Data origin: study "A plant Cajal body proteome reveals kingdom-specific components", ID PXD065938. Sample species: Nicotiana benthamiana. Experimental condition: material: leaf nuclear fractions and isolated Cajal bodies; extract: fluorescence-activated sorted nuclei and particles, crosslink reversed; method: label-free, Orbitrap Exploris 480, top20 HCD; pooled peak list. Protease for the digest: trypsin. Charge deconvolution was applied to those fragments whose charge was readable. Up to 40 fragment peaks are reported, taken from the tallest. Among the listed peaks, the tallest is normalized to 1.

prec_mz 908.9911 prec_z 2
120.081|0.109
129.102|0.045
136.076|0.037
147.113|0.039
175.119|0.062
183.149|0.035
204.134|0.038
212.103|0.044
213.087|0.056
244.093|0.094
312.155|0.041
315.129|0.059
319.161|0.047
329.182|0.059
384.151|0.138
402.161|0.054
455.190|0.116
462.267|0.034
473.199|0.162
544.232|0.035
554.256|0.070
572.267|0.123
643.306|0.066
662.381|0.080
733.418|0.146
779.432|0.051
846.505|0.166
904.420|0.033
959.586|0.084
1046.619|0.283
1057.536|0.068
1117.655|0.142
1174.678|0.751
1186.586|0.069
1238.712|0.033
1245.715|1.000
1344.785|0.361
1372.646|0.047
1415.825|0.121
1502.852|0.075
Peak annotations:
mz,ion
175.119,y1 +R
462.267,y4 +SSL
662.381,y6 +SL
733.418,y7 +A
846.505,y8 +L
959.586,y9 +I
1046.619,y10 +S
1117.655,y11 +A
1174.678,y12 +G
1245.715,y13 +A
1344.785,y14 +V
1415.825,y15 +A
1502.852,y16 +S
244.093,b3 +AGD
315.129,b4 +A
402.161,b5 +S
473.199,b6 +A
572.267,b7 +V
643.306,b8 +A
384.151,b5-H2O
455.190,b6-H2O
554.256,b7-H2O
329.182,internal-ASAV
Proposed peptides:
1. AGDASAVAGASILASLSSLR: 0.99
Molecular formula: C76H133N23O28
Calculated monoisotopic mass: 1815.9690 Da
Bonds covered: 14 of 19
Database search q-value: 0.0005